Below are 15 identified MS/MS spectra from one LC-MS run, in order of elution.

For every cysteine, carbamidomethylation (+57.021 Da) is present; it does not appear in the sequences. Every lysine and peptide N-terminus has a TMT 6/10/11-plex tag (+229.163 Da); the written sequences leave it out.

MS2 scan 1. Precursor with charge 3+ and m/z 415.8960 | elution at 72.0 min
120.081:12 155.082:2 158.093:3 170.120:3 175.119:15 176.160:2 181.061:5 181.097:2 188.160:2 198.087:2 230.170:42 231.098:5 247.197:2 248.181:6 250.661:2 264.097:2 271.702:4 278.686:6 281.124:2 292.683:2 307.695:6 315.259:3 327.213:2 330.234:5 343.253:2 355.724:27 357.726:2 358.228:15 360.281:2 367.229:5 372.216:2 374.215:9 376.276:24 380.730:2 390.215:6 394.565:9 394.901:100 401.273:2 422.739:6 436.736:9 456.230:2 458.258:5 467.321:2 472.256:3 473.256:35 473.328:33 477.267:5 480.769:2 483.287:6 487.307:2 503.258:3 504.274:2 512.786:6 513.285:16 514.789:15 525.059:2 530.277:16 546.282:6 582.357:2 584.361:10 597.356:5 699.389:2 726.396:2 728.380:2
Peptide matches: {"IRDEEAQR": "high"}
PTMs: only the fixed ones | Chemical formula: C48[13C]4H89N16[15N]O18 | From protein: Leucine-rich repeat-containing protein 45 (LRRC45, Q96CN5) | Protein's organism: Homo sapiens | Residues whose order the peaks leave open: R2-D3
Peak assignments: 230.17 whole tag | 175.12 y1 | 374.22 y3 | 436.74 b5^2+ | 307.70 b3^2+ | 597.36 b3-NH3 | 158.09 y1-NH3 | 503.26 y4 | 472.26 b6^2+ | 315.26 a1 | 372.22 b4^2+ | 343.25 b1 | 726.40 b4-NH3

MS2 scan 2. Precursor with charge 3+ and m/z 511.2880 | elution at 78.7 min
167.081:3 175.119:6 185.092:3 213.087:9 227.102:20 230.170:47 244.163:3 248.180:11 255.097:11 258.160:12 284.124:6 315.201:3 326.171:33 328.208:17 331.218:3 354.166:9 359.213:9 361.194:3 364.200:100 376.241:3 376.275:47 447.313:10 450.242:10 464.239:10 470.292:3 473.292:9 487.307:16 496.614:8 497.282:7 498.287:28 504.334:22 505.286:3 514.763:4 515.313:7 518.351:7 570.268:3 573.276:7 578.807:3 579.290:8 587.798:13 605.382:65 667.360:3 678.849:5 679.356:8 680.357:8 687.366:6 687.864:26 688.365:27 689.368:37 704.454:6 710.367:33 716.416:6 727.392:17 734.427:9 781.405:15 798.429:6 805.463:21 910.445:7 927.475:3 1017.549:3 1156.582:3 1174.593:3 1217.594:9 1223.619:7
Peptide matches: {"ERPDAETQK": "very high"}
PTMs: only the fixed ones | Chemical formula: C59[13C]8H112N16[15N]2O22 | From protein: Ubiquitin carboxyl-terminal hydrolase 4 (USP4, Q13107) | Protein's organism: Homo sapiens | Residues whose order the peaks leave open: P3-D4
Peak assignments: 364.20 b4^2+ | 605.38 y3 | 230.17 whole tag | 376.28 y1 | 710.37 b4-NH3 | 498.29 b2-NH3 | 504.33 y2 | 805.46 y5 | 727.39 b4 | 487.31 y2-NH3 | 781.41 b5-NH3 | 258.16 b2^2+ | 464.24 b6^2+ | 213.09 PD internal | 359.21 b1 | 734.43 y4 | 910.45 b6-NH3 | 515.31 b2 | 798.43 b5 | 716.42 y4-H2O | 284.12 PDA internal | 514.76 b7^2+ | 331.22 a1 | 927.48 b6 | 1017.55 y7 | 1156.58 b8 | 505.29 parent-H2O^3+ | 578.81 y8-NH3^2+ | 185.09 PD-CO internal

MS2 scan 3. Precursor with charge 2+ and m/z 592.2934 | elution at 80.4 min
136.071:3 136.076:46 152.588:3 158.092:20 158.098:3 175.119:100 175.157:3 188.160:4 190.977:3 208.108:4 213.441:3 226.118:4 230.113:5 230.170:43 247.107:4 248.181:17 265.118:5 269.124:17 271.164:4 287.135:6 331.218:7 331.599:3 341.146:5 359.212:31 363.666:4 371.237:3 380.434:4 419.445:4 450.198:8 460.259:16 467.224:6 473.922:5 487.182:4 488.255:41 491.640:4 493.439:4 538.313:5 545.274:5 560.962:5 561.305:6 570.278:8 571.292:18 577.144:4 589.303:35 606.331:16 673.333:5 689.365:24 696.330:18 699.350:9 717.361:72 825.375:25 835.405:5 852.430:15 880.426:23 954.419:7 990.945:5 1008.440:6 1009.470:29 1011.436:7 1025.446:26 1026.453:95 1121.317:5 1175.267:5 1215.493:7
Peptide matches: {"EETQYER": "very high"}
PTMs: only the fixed ones | Chemical formula: C47[13C]4H79N12[15N]O19 | From protein: Membrane-bound glycerophospholipid O-acyltransferase 2 (MBOAT2, Q6ZWT7) | Protein's organism: Homo sapiens | Residues whose order the peaks leave open: none
Peak assignments: 175.12 y1 | 717.36 b4 | 136.08 Y immonium | 230.17 whole tag | 488.26 b2 | 589.30 b3 | 359.21 b1 | 1009.47 b6 | 825.38 y6 | 689.37 a4 | 880.43 b5 | 158.09 y1-NH3 | 571.29 b3-H2O | 696.33 y5 | 460.26 a2 | 852.43 a5 | 699.35 b4-H2O | 450.20 y3-NH3 | 331.22 a1 | 287.14 y2-NH3 | 467.22 y3 | 561.31 a3 | 230.11 TQ internal

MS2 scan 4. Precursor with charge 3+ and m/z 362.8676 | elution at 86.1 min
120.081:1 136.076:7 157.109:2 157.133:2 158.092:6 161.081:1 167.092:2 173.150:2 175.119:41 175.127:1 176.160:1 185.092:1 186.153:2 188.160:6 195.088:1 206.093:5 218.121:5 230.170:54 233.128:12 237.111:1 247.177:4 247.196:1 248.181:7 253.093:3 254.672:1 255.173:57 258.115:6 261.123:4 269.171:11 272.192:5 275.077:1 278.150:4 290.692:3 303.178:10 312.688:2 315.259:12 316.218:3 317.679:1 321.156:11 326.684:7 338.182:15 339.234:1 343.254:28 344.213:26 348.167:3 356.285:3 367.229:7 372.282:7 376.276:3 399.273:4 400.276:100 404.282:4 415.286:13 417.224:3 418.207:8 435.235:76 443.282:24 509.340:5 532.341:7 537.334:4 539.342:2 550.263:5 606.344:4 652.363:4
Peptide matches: {"LGHDPYR": "very high"}
PTMs: only the fixed ones | Chemical formula: C46[13C]4H76N13[15N]O13 | From protein: Protein SON (SON, P18583) | Protein's organism: Homo sapiens | Residues whose order the peaks leave open: none
Peak assignments: 400.28 b2 | 435.24 y3 | 230.17 whole tag | 175.12 y1 | 343.25 b1 | 338.18 y2 | 233.13 PY-CO internal | 315.26 a1 | 321.16 y2-NH3 | 269.17 b3^2+ | 418.21 y3-NH3 | 326.68 b4^2+ | 136.08 Y immonium | 372.28 a2 | 158.09 y1-NH3 | 509.34 a3 | 550.26 y4 | 218.12 y3^2+ | 261.12 PY internal | 537.33 b3 | 652.36 b4 | 253.09 HD internal | 417.22 y3-H2O | 167.09 GH-CO internal | 157.11 y1-H2O | 317.68 b4-H2O^2+ | 195.09 GH internal | 161.08 y2-NH3^2+

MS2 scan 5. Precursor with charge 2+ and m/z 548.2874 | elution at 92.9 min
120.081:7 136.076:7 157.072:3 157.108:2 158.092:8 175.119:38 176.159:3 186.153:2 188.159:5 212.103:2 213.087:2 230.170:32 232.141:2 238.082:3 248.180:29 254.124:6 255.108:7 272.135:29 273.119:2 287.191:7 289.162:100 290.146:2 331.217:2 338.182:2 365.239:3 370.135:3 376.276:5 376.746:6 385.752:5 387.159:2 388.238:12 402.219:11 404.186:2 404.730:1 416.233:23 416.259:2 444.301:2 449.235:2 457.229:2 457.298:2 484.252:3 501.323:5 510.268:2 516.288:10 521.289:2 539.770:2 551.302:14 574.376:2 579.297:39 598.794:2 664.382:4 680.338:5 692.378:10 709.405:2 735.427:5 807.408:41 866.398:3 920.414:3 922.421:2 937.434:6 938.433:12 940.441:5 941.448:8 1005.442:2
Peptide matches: {"GEYIDNR": "very high"}
PTMs: only the fixed ones | Chemical formula: C44[13C]4H75N12[15N]O16 | From protein: B-cell linker protein (BLNK, Q8WV28) | Protein's organism: Homo sapiens | Residues whose order the peaks leave open: none
Peak assignments: 289.16 y2 | 807.41 b5 | 579.30 b3 | 175.12 y1 | 230.17 whole tag | 272.14 y2-NH3 | 416.23 b2 | 551.30 a3 | 388.24 a2 | 692.38 b4 | 158.09 y1-NH3 | 287.19 b1 | 136.08 Y immonium | 680.34 y5 | 664.38 a4 | 404.19 y3 | 539.77 parent-NH3^2+ | 157.11 y1-H2O | 387.16 y3-NH3

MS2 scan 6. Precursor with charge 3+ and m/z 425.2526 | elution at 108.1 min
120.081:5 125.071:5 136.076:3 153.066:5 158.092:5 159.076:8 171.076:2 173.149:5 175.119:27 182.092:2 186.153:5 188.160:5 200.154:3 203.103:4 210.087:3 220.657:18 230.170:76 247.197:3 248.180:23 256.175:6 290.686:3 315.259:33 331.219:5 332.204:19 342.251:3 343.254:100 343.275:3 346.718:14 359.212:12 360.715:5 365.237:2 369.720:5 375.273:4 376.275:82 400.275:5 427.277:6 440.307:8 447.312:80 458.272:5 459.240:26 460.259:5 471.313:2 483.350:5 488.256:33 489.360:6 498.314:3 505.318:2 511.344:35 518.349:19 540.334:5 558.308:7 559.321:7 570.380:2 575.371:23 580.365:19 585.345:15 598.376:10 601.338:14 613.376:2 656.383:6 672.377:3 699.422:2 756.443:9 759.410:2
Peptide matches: {"EELASALRR": "very high"}
PTMs: only the fixed ones | Chemical formula: C51[13C]4H97N16[15N]O17 | From protein: E3 ubiquitin-protein ligase RNF31 (RNF31, Q96EP0) | Protein's organism: Homo sapiens | Residues whose order the peaks leave open: A6-L7
Peak assignments: 230.17 whole tag | 488.26 b2 | 175.12 y1 | 585.35 y5-NH3 | 601.34 b3 | 359.21 b1 | 427.28 y3-NH3 | 656.38 y6-NH3 | 460.26 a2 | 158.09 y1-NH3 | 331.22 y2 | 458.27 y8^2+ | 498.31 y4-NH3 | 672.38 b4 | 759.41 b5

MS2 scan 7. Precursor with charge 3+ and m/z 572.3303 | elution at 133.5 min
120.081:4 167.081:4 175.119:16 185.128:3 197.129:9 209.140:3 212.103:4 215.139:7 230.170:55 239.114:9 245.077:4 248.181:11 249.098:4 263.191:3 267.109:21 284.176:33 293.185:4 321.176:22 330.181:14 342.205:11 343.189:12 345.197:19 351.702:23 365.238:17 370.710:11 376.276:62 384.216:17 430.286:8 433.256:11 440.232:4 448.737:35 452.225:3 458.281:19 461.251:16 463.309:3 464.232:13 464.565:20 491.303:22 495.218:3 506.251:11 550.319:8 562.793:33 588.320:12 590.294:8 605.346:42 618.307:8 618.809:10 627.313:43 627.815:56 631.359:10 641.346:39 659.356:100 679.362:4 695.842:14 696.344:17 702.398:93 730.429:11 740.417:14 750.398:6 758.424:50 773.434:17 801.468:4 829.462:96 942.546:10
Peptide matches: {"DINSVAIAPNDK": "very high"}
PTMs: only the fixed ones | Chemical formula: C69[13C]8H129N17[15N]2O24 | From protein: Transducin beta-like protein 3 (TBL3, Q12788) | Protein's organism: Homo sapiens | Residues whose order the peaks leave open: N3-S4
Peak assignments: 659.36 b4 | 829.46 b6 | 702.40 y4 | 376.28 y1 | 230.17 whole tag | 758.42 b5 | 605.35 y3 | 641.35 b4-H2O | 351.70 y4^2+ | 491.30 y2 | 345.20 b1 | 458.28 b2 | 773.43 y5 | 740.42 b5-H2O | 588.32 y3-NH3 | 343.19 y4-NH3^2+ | 730.43 a5 | 631.36 a4 | 942.55 b7 | 430.29 a2 | 801.47 a6 | 212.10 PN internal | 185.13 AI internal

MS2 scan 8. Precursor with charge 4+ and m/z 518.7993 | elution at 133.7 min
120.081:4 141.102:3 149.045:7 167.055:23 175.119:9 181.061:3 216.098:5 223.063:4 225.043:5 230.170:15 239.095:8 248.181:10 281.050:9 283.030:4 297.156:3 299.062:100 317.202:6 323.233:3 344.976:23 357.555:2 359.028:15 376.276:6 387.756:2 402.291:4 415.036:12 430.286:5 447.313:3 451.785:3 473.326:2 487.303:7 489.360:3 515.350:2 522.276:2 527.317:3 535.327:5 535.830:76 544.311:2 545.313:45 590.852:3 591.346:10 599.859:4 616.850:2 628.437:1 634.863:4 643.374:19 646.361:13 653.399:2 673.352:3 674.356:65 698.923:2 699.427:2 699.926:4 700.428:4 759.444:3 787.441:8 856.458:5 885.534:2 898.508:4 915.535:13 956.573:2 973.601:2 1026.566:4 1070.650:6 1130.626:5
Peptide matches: {"SLDEISQPAQELKR": "very high"}
PTMs: only the fixed ones | Chemical formula: C84[13C]8H156N22[15N]2O29 | From protein: Collagen alpha-3(VI) chain (COL6A3, P12111) | Protein's organism: Homo sapiens | Residues whose order the peaks leave open: L12-K13
Peak assignments: 535.83 y7^2+ | 674.36 b4 | 545.31 b3 | 643.37 y9^2+ | 230.17 whole tag | 646.36 a4 | 591.35 y8-NH3^2+ | 175.12 y1 | 787.44 b5 | 487.30 y6^2+ | 317.20 b1 | 1070.65 y7 | 430.29 b2 | 856.46 b6-H2O | 216.10 SQ internal | 599.86 y8^2+ | 634.86 y9-NH3^2+ | 402.29 a2 | 451.79 y5^2+ | 590.85 y8-H2O^2+ | 527.32 y7-NH3^2+ | 297.16 QPA internal | 323.23 y3^2+ | 759.44 a5 | 387.76 y4^2+ | 515.35 y2-NH3 | 973.60 y6 | 885.53 y5-NH3 | 357.56 y7^3+ | 956.57 y6-NH3 | 628.44 y3-NH3

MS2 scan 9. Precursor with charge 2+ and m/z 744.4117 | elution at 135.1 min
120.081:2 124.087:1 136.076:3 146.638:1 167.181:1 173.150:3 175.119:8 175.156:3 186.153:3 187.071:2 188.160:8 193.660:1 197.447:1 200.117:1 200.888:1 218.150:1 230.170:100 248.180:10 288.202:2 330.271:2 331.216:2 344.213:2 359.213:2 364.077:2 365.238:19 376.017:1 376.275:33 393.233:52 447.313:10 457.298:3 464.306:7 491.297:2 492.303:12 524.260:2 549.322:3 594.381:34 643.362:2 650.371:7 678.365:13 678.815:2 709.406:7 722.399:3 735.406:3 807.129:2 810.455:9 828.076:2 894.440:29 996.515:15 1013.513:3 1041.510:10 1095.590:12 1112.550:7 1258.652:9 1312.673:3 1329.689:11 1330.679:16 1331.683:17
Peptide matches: {"YVGETDFAK": "very high"}
PTMs: only the fixed ones | Chemical formula: C63[13C]8H108N12[15N]2O20 | From protein: CAP-Gly domain-containing linker protein 2 (CLIP2, Q9UDT6) | Protein's organism: Homo sapiens | Residues whose order the peaks leave open: none
Peak assignments: 230.17 whole tag | 393.23 b1 | 594.38 y3 | 376.28 y1 | 894.44 b6 | 365.24 a1 | 996.52 y7 | 678.37 b4 | 492.30 b2 | 1095.59 y8 | 1041.51 b7 | 447.31 y2 | 810.46 y5 | 709.41 y4 | 1112.55 b8 | 464.31 a2 | 650.37 a4 | 735.41 parent-H2O^2+ | 549.32 b3 | 136.08 Y immonium | 1013.51 a7 | 120.08 F immonium | 187.07 GE internal

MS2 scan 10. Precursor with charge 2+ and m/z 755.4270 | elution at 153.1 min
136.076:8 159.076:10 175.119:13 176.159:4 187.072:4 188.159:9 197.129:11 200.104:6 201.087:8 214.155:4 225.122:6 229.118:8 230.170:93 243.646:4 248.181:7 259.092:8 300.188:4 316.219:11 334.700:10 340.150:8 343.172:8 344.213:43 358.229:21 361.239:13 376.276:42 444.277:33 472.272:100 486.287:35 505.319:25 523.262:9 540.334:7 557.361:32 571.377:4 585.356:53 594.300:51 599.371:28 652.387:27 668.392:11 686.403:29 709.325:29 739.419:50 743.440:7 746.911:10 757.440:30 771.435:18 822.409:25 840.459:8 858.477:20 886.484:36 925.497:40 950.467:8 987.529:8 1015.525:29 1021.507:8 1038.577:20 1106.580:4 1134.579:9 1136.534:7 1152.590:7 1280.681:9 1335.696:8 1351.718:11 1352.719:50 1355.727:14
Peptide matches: {"NQIWSFEK": "very high"}
PTMs: only the fixed ones | Chemical formula: C65[13C]8H110N14[15N]2O18 | From protein: Polypeptide N-acetylgalactosaminyltransferase 4 (GALNT4, Q8N4A0) | Protein's organism: Homo sapiens | Residues whose order the peaks leave open: none
Peak assignments: 472.27 b2 | 230.17 whole tag | 585.36 b3 | 739.42 y4 | 344.21 b1 | 376.28 y1 | 925.50 y5 | 444.28 a2 | 557.36 a3 | 652.39 y3 | 505.32 y2 | 1038.58 y6 | 771.44 b4 | 316.22 a1 | 746.91 parent-NH3^2+ | 1134.58 b7 | 987.53 b6-H2O | 840.46 b5-H2O | 743.44 a4 | 1106.58 a7

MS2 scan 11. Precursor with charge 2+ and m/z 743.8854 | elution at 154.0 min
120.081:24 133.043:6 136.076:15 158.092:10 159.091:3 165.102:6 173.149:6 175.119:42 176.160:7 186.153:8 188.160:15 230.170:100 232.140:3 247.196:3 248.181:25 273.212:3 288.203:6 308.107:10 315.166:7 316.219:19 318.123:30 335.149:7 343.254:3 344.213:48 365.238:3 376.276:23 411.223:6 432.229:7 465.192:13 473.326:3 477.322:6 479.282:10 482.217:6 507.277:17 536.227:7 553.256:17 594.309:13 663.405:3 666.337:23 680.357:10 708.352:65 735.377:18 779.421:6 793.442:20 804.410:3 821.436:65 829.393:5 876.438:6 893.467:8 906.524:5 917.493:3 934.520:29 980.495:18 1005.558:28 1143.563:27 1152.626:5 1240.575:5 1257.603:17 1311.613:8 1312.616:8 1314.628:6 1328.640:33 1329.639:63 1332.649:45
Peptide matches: {"NYSNLLAFCR": "very high"}
PTMs: only the fixed ones | Chemical formula: C63[13C]4H104N17[15N]O18S | From protein: Metaxin-2 (MTX2, O75431) | Protein's organism: Homo sapiens | Residues whose order the peaks leave open: none
Peak assignments: 230.17 whole tag | 708.35 b4 | 821.44 b5 | 344.21 b1 | 175.12 y1 | 318.12 y2-NH3 | 934.52 b6 | 1005.56 b7 | 1143.56 y9 | 120.08 F immonium | 666.34 y5 | 793.44 a5 | 316.22 a1 | 735.38 parent-NH3^2+ | 980.50 y8 | 553.26 y4 | 507.28 b2 | 136.08 Y immonium | 465.19 y3-NH3 | 594.31 b3 | 158.09 y1-NH3 | 479.28 a2 | 308.11 FC internal | 680.36 a4 | 893.47 y7 | 335.15 y2 | 536.23 y4-NH3 | 315.17 SNL internal | 779.42 y6 | 133.04 C(cam) immonium | 482.22 y3 | 876.44 y7-NH3 | 906.52 a6 | 1152.63 b8 | 804.41 b5-NH3 | 917.49 b6-NH3

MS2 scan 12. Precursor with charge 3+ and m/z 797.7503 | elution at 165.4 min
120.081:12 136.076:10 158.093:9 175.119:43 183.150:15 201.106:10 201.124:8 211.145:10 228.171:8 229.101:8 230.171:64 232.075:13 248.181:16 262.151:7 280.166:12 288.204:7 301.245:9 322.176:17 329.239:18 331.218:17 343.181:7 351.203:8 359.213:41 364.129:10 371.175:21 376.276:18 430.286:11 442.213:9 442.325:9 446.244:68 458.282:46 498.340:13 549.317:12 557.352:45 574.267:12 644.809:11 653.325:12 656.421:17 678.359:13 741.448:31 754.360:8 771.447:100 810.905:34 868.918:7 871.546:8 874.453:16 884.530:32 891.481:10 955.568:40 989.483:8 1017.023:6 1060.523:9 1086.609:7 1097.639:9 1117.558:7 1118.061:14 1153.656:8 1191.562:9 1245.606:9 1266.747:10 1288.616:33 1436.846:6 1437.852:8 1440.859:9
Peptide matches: {"EVVVDLAMPMADGREFNLR": "very high"}
PTMs: only the fixed ones | Chemical formula: C101[13C]4H172N27[15N]O31S2 | From protein: Prostacyclin synthase (PTGIS, Q16647) | Protein's organism: Homo sapiens | Residues whose order the peaks leave open: P9-D12, G13-R14, F16-N17
Peak assignments: 771.45 b5 | 446.24 y7^2+ | 230.17 whole tag | 458.28 b2 | 557.35 b3 | 175.12 y1 | 359.21 b1 | 955.57 b7 | 810.91 y14^2+ | 1288.62 y11-NH3 | 884.53 b6 | 331.22 a1 | 656.42 b4 | 874.45 y7-NH3 | 678.36 y5 | 549.32 y4 | 120.08 F immonium | 653.33 y11^2+ | 644.81 y11-NH3^2+ | 430.29 a2 | 201.11 MP-CO internal | 891.48 y7 | 1060.52 y9-NH3 | 158.09 y1-NH3 | 1191.56 y10-NH3 | 754.36 y13^2+ | 989.48 y8-NH3 | 229.10 MP internal | 288.20 y2 | 1086.61 b8 | 1017.02 y18^2+

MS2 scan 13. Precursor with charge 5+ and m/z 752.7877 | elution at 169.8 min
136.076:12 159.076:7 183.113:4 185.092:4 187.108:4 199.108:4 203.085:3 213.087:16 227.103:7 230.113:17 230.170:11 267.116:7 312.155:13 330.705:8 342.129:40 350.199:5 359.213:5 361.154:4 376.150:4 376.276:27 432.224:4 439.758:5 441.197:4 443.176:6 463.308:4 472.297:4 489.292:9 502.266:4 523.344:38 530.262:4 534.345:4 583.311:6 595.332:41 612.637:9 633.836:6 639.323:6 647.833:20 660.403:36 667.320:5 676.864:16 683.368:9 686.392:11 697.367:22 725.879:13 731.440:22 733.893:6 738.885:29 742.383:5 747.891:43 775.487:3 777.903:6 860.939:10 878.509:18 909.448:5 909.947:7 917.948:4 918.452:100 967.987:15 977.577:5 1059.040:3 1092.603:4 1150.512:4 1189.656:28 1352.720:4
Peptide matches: {"ELVDRHGEEVTPEDVLSAAMYPDVFAHFK": "very high"}
PTMs: only the fixed ones | Chemical formula: C164[13C]8H261N39[15N]2O51S | From protein: Pyruvate carboxylase, mitochondrial (PC, P11498) | Protein's organism: Homo sapiens | Residues whose order the peaks leave open: V3-D4, R5-E8, P12-E13, L16-A18
Peak assignments: 918.45 b14^2+ | 747.89 b11^2+ | 595.33 y8^2+ | 342.13 PED internal | 523.34 y2 | 660.40 y3 | 738.89 b11-H2O^2+ | 1189.66 y8 | 376.28 y1 | 697.37 b10^2+ | 731.44 y4 | 647.83 b9^2+ | 878.51 y5 | 230.11 SAA internal | 676.86 y9^2+ | 213.09 PD internal | 967.99 b15^2+ | 312.16 PDV internal | 136.08 Y immonium | 686.39 b4 | 230.17 whole tag | 860.94 b13^2+ | 489.29 y6^2+ | 612.64 b14^3+ | 330.71 y3^2+ | 227.10 PE internal | 159.08 SA internal | 909.95 b14-NH3^2+ | 583.31 b8^2+ | 443.18 TPED internal | 639.32 b9-NH3^2+ | 777.90 y11^2+ | 977.58 y6 | 909.45 b14-H2O^2+ | 742.38 y10^2+ | 359.21 b1 | 667.32 PDVFAH internal | 439.76 y5^2+ | 185.09 PD-CO internal | 1092.60 y7 | 361.15 SAAM internal | 199.11 TP internal | 376.15 YPD internal | 1352.72 y9 | 432.22 b9^3+ | 530.26 PDVFA internal | 472.30 b2 | 441.20 PEDV internal | 1059.04 b17-H2O^2+ | 203.09 AM internal

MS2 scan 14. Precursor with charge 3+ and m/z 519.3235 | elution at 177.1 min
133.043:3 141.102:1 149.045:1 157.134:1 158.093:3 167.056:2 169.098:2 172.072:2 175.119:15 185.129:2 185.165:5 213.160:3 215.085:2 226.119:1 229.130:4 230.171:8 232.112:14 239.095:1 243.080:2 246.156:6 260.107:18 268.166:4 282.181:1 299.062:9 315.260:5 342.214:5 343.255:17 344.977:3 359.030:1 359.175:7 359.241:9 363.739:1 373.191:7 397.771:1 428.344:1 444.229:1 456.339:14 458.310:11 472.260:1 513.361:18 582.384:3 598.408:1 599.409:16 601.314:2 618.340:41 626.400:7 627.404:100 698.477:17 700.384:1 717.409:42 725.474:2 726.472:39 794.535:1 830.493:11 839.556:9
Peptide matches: {"LLGNVLVCVLAR": "very high"}
PTMs: only the fixed ones | Chemical formula: C67[13C]4H127N18[15N]O17S | From protein: Hemoglobin subunit delta (HBD, P02042) | Protein's organism: Homo sapiens | Residues whose order the peaks leave open: none
Peak assignments: 627.40 b4 | 717.41 y6 | 618.34 y5 | 726.47 b5 | 513.36 b3 | 260.11 VC internal | 698.48 a5 | 343.26 b1 | 599.41 a4 | 175.12 y1 | 232.11 VC-CO internal | 456.34 b2 | 458.31 y4 | 830.49 y7 | 839.56 b6 | 359.24 y3 | 230.17 whole tag | 359.18 VCV internal | 373.19 LVC internal | 246.16 y2 | 315.26 a1 | 342.21 y3-NH3 | 185.17 VL-CO internal | 229.13 y2-NH3 | 158.09 y1-NH3 | 133.04 C(cam) immonium | 213.16 VL internal | 601.31 y5-NH3 | 185.13 LA internal | 172.07 GN internal | 444.23 CVLA internal | 428.34 a2 | 157.13 LA-CO internal | 472.26 VLVC internal | 700.38 y6-NH3

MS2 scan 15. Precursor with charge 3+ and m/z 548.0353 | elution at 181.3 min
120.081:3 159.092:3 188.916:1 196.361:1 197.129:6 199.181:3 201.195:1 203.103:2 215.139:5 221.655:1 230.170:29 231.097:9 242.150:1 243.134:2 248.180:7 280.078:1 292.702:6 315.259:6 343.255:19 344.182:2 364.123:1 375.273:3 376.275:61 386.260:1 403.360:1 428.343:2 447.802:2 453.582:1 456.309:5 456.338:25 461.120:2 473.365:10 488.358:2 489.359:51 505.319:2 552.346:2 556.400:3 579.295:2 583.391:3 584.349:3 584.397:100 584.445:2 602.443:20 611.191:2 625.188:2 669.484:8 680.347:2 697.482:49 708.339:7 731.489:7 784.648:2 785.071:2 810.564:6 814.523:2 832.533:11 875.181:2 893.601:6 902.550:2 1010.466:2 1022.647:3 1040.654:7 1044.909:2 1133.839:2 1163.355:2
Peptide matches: {"ILQIITELIK": "very high"}
PTMs: only the fixed ones | Chemical formula: C72[13C]8H142N14[15N]2O19 | From protein: ATP-dependent RNA helicase DHX29 (DHX29, Q7Z478) | Protein's organism: Homo sapiens | Residues whose order the peaks leave open: none
Peak assignments: 584.40 b3 | 376.28 y1 | 489.36 y2 | 697.48 b4 | 230.17 whole tag | 456.34 b2 | 602.44 y3 | 343.26 b1 | 832.53 y5 | 231.10 TE internal | 669.48 a4 | 1040.65 b7 | 731.49 y4 | 810.56 b5 | 315.26 a1 | 893.60 b6-H2O | 197.13 IT-H2O internal | 215.14 IT internal | 556.40 a3 | 1022.65 b7-H2O | 428.34 a2 | 203.10 TE-CO internal | 243.13 EL internal | 344.18 ITE internal | 814.52 y5-H2O | 242.15 LQ internal

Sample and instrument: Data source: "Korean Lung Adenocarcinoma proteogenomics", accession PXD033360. This sample is of Homo sapiens origin. Conditions of this sample: material: lung tissue; clinical group: never-smoker lung adenocarcinoma without EGFR or ALK alteration; extract: tryptic peptides, high-pH reversed-phase fraction, global proteome; fraction: 15. Proteins were subjected to digestion with trypsin. Spectra were acquired by HCD fragmentation; the instrument was Q Exactive.